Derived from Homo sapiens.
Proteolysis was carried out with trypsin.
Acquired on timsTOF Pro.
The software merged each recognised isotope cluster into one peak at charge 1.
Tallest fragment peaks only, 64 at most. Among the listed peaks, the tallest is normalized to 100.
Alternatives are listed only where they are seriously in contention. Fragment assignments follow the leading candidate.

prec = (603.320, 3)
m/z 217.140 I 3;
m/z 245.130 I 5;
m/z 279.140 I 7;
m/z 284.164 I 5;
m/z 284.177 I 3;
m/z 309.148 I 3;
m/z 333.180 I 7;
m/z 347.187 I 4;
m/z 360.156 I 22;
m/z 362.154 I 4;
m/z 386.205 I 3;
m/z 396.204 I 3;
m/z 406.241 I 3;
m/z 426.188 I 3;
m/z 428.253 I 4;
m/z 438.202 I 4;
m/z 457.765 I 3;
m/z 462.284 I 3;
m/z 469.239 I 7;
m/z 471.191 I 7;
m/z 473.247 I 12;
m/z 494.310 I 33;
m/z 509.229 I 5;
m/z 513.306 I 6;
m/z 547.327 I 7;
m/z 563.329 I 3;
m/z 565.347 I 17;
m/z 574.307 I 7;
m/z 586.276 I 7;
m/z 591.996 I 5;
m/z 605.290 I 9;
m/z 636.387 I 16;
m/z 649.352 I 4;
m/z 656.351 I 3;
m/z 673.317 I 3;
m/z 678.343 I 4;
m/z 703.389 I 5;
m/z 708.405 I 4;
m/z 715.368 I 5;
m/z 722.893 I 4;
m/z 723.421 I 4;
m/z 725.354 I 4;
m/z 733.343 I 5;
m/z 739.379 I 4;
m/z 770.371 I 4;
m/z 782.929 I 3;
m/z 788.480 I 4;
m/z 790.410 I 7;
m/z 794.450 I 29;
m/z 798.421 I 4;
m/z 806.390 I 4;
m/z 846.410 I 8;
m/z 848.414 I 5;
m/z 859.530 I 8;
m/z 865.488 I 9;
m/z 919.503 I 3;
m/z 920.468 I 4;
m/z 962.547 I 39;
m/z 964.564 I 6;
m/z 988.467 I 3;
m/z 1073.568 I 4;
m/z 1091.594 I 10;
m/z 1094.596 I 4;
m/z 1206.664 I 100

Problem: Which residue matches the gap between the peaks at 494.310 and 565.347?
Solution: Peak-to-peak difference 71.037; matches alanine (A), residue mass 71.037.

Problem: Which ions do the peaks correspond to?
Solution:
284.177: y2 +HK
494.310: y4 +PL
565.347: y5 +A
636.387: y6 +A
794.450: y8 +SA
865.488: y9 +A
962.547: y10 +P
1091.594: y11 +E
245.130: b2 +ML
846.410: b7
1073.568: y11-H2O
586.276: b5-H2O
217.140: a2
469.239: int PASAAA
473.247: int LMLD

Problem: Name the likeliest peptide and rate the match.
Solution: MLMLDLEPASAAAPLHK
Probability: 99%